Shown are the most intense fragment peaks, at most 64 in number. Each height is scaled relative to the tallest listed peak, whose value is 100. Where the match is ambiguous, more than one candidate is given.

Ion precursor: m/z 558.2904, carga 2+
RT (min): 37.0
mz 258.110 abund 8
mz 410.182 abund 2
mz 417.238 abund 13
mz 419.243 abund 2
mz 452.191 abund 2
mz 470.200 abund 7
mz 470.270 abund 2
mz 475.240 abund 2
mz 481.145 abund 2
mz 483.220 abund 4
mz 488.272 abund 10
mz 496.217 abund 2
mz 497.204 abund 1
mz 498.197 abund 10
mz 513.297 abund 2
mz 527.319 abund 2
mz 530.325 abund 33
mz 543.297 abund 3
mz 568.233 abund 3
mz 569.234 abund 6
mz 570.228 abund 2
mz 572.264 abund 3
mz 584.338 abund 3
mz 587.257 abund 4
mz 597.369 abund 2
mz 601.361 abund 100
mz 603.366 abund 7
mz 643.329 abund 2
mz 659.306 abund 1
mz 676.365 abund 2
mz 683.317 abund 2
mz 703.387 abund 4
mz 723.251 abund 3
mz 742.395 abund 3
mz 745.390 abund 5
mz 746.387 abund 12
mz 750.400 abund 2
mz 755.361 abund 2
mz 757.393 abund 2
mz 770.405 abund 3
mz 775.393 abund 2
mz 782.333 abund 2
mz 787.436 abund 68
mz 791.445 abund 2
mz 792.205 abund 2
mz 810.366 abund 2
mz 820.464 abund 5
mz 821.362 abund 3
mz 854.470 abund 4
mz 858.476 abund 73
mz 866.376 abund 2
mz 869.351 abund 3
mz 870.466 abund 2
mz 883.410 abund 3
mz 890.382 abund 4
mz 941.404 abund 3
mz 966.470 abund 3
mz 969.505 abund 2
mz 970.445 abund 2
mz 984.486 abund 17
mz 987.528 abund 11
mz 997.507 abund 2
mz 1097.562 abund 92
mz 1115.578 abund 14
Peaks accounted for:
  417.238 y(3)+ +ERL
  530.325 y(4)+ +L
  601.361 y(5)+ +A
  787.436 y(6)+ +W
  858.476 y(7)+ +A
  987.528 y(8)+ +E
  258.110 b(2)+ +QE
  984.486 b(8)+
  513.297 y(4)-NH3+
  584.338 y(5)-NH3+
  770.405 y(6)-NH3+
  969.505 y(8)-H2O+
  497.204 b(4)-H2O+
  498.197 b(4)-NH3+
  568.233 b(5)-H2O+
  569.234 b(5)-NH3+
  810.366 b(7)-H2O+
  966.470 b(8)-H2O+
  1115.578 prec+
  470.270 int. ALER
  570.228 b(5)-NH3+ M+1
Shortlist:
1. QEAWALERL (99%)
Theoretical neutral mass: 1114.5771 Da; Mass error: -9.7 ppm; From protein: Rho family-interacting cell polarization regulator 1 (RIPOR1, Q6ZS17); Residues: 926-934; Organism: Homo sapiens; Observed mass: 1114.566 Da; Stretches of unproven order: E7-R8

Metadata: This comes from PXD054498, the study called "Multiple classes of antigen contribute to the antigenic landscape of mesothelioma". The sample comes from Homo sapiens. The peptides went into the measurement without being digested by a protease. The experiment used Bruker Daltonics timsTOF series as its mass spectrometer.